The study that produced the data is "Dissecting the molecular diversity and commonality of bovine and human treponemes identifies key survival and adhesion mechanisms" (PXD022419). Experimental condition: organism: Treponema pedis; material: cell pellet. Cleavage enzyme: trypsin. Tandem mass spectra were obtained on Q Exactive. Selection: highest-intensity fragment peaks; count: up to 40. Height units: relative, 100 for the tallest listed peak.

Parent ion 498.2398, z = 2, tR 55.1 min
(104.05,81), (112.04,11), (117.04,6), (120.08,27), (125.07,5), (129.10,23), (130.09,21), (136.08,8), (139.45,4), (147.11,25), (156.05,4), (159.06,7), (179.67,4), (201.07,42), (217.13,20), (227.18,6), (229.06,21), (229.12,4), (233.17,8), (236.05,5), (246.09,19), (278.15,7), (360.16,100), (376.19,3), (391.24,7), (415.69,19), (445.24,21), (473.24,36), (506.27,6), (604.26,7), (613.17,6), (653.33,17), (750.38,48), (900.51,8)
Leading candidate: MNPFDLMK
Posterior probability: 99%
Monoisotopic mass: 994.4616 Da | Mass error: +3.4 ppm | Matched intensity: 70% | Backbone bonds with an ion: 6 of 7 | From protein: Nucleoid-associated protein TPE_2722 (TPE_2722, S6A997) | Location: 1-8
Marked peaks:
(104.05,81) immonium M, (112.04,11) unassigned, (117.04,6) unassigned, (120.08,27) immonium F, (125.07,5) unassigned, (129.10,23) y1-H2O, (130.09,21) y1-NH3, (136.08,8) unassigned, (139.45,4) unassigned, (147.11,25) y1, (156.05,4) unassigned, (159.06,7) unassigned, (179.67,4) unassigned, (201.07,42) unassigned, (217.13,20) unassigned, (227.18,6) unassigned, (229.06,21) b2-NH3, (229.12,4) internal DL, (233.17,8) unassigned, (236.05,5) unassigned, (246.09,19) b2, (278.15,7) y2, (360.16,100) internal PFD, (376.19,3) internal FDL, (391.24,7) y3, (415.69,19) unassigned, (445.24,21) unassigned, (473.24,36) internal PFDL, (506.27,6) y4, (604.26,7) unassigned, (613.17,6) unassigned, (653.33,17) y5, (750.38,48) y6, (900.51,8) unassigned